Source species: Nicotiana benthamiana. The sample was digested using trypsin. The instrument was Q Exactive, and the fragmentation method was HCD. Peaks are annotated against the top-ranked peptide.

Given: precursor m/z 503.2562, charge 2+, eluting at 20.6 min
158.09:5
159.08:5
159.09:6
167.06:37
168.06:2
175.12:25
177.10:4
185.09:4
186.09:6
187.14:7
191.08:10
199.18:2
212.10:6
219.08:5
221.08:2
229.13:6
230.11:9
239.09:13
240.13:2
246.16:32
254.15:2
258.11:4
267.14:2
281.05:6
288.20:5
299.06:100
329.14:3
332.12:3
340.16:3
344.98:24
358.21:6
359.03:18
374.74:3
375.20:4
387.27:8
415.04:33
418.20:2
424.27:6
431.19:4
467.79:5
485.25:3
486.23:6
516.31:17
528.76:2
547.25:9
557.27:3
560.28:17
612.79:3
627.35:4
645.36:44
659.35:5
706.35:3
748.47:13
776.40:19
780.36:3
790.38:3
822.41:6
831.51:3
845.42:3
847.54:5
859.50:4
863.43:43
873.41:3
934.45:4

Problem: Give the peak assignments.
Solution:
- y5, 645.36
- y7, 863.43
- y1, 175.12
- y6, 776.40
- y4, 516.31
- b3, 230.11
- y3, 387.27
- b3-H2O, 212.10
- y1-NH3, 158.09
- y2, 288.20
- y5-H2O, 627.35
- y7-H2O, 845.42

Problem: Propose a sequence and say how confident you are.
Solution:
* AASMEEVLR (secure, 99%)